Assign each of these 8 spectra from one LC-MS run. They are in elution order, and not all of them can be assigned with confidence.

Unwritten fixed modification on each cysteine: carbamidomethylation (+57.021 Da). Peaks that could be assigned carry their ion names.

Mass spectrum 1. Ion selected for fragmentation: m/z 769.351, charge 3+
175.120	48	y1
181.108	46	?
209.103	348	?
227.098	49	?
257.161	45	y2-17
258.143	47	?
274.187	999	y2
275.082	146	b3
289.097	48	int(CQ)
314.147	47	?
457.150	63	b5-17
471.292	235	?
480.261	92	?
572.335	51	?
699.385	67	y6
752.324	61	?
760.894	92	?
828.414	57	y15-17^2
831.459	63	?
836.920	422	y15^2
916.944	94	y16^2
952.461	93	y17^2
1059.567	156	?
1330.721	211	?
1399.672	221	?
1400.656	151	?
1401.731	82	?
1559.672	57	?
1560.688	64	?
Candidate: GGCQACPASTYKPNDRPGDVR
Confidence: probable
Not ruled out: n/a
Modifications: only the fixed ones
Chemical formula: C93H148N32O33S2
From protein: Sushi, von Willebrand factor type A, EGF and pentraxin domain-containing protein 1 (DPMN_082738, A0A9D3Y9T2)
Protein positions: 318-338
Protein's organism: Dreissena polymorpha
Measured neutral mass: 2305.031 Da
Probably mixed in: HATAVVEGTTTPVQK/2 at m/z 769.91, with b2 209.10, y4 471.29, b5 480.26, y8 831.46, y10 1059.57, y13 1330.72

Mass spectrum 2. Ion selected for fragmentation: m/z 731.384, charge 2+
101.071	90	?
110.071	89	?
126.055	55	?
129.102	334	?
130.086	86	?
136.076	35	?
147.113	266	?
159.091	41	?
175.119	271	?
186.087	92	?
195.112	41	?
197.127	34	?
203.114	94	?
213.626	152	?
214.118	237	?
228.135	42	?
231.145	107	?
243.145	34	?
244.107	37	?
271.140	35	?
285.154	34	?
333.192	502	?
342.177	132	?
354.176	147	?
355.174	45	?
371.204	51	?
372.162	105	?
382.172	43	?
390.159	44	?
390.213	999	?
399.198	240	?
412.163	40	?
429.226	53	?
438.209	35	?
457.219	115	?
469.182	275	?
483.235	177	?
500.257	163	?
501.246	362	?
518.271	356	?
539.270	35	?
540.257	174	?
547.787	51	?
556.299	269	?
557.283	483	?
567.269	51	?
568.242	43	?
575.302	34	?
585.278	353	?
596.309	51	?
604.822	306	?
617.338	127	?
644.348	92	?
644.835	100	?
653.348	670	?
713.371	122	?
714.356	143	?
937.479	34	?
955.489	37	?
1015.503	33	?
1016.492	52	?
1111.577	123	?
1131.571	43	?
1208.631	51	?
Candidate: not identified
Measured neutral mass: 1460.753 Da

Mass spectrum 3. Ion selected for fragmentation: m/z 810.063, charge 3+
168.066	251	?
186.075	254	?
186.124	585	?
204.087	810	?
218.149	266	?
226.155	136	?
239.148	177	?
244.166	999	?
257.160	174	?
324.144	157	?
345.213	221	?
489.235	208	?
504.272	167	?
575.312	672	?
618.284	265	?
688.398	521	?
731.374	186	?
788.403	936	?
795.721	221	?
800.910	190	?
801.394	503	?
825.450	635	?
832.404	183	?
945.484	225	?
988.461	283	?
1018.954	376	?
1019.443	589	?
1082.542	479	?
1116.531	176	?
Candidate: no reliable match
Measured neutral mass: 2427.167 Da

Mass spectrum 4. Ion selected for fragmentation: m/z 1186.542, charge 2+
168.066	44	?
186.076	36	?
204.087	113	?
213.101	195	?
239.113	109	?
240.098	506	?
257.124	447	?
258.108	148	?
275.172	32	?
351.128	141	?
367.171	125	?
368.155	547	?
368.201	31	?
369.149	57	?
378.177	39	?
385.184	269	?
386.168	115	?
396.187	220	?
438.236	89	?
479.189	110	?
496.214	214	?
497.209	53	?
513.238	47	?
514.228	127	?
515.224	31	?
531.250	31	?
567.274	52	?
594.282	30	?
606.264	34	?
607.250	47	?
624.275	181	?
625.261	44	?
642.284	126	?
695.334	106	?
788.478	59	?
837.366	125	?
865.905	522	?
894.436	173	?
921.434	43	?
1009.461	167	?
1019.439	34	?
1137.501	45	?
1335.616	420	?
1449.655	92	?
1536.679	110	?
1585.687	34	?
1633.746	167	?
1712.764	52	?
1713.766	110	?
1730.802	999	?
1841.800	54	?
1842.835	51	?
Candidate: unassigned
Measured neutral mass: 2371.069 Da

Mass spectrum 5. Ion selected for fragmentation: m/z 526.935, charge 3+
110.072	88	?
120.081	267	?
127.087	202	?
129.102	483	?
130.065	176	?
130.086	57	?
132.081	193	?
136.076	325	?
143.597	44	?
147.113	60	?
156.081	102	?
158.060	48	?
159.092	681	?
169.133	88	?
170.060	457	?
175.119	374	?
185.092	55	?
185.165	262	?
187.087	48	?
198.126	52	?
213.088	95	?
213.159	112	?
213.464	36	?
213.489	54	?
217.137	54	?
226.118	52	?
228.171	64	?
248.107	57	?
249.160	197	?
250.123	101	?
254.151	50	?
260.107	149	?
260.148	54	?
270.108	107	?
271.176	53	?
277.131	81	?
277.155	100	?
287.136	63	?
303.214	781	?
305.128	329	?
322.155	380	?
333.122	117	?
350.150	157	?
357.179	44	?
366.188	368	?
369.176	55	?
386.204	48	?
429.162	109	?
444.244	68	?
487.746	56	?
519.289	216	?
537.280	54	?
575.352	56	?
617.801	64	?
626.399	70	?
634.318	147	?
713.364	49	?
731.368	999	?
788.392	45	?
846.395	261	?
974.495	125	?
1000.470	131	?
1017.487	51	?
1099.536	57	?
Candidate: none found
Measured neutral mass: 1577.783 Da

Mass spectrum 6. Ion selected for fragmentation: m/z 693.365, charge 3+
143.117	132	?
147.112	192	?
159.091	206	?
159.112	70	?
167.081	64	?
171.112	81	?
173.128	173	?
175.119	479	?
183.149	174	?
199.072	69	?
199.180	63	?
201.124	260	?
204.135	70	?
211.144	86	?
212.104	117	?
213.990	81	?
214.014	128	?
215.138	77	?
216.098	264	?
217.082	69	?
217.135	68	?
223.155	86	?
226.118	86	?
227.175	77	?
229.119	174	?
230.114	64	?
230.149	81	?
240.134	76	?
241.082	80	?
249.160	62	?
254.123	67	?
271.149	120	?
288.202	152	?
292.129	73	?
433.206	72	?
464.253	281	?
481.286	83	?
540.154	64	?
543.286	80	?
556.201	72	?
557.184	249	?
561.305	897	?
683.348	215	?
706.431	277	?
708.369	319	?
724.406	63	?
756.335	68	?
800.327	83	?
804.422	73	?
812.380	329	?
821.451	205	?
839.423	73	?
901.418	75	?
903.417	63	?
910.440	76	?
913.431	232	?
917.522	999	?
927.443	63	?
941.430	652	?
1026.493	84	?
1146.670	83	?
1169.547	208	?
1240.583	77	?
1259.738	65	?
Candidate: unknown
Measured neutral mass: 2077.073 Da

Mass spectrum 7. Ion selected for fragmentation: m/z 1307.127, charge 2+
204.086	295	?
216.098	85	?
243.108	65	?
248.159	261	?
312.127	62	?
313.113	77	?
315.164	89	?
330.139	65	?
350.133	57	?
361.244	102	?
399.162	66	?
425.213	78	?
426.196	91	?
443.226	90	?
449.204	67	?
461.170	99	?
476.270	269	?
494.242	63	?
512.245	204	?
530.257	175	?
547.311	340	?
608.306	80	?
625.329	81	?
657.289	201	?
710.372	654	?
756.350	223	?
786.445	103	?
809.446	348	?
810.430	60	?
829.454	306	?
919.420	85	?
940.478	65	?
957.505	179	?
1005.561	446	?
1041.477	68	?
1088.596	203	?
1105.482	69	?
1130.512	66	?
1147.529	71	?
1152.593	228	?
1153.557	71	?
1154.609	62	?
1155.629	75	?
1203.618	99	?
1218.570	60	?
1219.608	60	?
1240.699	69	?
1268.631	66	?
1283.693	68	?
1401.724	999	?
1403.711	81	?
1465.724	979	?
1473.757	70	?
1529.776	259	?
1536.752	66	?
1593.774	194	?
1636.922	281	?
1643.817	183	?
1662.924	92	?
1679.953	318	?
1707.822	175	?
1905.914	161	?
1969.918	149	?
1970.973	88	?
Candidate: unknown
Measured neutral mass: 2612.239 Da

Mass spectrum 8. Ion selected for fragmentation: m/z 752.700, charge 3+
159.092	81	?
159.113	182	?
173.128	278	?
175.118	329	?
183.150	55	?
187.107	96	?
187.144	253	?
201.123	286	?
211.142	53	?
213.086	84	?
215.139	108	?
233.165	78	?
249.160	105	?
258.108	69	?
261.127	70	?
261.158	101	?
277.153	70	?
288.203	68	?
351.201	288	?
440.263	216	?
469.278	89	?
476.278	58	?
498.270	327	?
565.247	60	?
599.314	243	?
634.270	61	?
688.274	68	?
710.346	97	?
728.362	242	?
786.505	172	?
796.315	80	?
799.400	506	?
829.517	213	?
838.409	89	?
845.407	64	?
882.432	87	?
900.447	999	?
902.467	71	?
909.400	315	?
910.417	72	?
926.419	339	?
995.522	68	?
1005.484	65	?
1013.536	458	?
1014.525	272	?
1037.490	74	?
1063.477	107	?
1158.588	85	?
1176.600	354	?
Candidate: no confident match
Measured neutral mass: 2255.078 Da

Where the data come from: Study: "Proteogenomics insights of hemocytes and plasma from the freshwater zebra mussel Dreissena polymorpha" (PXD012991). Sample from Dreissena polymorpha. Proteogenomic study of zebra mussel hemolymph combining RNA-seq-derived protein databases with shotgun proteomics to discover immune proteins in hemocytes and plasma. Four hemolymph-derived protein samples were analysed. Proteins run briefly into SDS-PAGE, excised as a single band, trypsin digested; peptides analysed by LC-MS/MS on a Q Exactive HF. Enzyme: trypsin.